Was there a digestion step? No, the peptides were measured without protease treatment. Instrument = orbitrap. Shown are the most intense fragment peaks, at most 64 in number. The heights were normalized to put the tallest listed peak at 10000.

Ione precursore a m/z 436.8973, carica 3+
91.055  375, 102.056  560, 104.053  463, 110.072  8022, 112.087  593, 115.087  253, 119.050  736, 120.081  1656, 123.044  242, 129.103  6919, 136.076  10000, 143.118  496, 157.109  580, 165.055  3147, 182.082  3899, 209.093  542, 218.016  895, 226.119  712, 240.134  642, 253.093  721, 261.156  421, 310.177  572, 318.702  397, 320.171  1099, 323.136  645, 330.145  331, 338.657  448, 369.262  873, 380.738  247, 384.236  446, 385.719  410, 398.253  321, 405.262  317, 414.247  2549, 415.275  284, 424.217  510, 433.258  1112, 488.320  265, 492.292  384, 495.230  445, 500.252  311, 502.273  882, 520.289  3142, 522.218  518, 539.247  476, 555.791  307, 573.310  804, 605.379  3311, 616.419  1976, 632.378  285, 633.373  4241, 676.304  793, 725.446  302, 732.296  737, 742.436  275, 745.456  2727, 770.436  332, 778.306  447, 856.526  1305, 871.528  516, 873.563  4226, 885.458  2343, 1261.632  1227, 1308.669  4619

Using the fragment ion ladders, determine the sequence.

The precursor m/z of 436.8973 at charge 3+ translates to a neutral mass of 1307.670 Da.

Reading the y ions from the C-terminus, with water plus a proton (19.018) as the start:
y1 182.082: +163.064 = Y
y2 310.177: +128.095 = K
y3 424.217: +114.040 = N
y4 539.247: +115.030 = D
y5 676.304: +137.057 = H
Spacing between the final y ion and MH+: 632.37 = a gap that this step does not resolve

b series, N-terminal residue first, counted from a proton (1.007):
b2 320.171: +319.164 = a gap that could be R + Y
b3 433.258: +113.087 = L/I
b4 520.289: +87.031 = S
b5 633.373: +113.084 = L/I
b6 770.436: +137.063 = H
b7 885.458: +115.022 = D
Last b -> MH+ - H2O (whole peptide): 405.21 = a gap that this step does not resolve

Result: (319.164 Da)LSLHDNKY, incomplete where a mass is shown. Read L as L or I.

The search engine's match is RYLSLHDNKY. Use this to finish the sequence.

RY weighs 319.164, for the gap of 319.164.
Calculated mass 1307.662 Da; observed 1307.670 Da.

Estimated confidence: very strong, 99%
Peak annotations: 110.07 imm(H); 112.09 imm(R-NH3); 136.08 imm(Y); 182.08 y1; 253.09 int. HD; 310.18 y2; 320.17 b2; 330.15 y5-NH3²⁺; 338.66 y5²⁺; 385.72 b6²⁺; 405.26 a3; 424.22 y3; 433.26 b3; 492.29 a4; 495.23 int. HDNK; 500.25 b8²⁺; 502.27 b4-H2O; 520.29 b4; 522.22 y4-NH3; 539.25 y4; 555.79 b9-NH3²⁺; 605.38 a5; 633.37 b5; 676.30 y5; 742.44 a6; 770.44 b6; 885.46 b7; 1308.67 precursor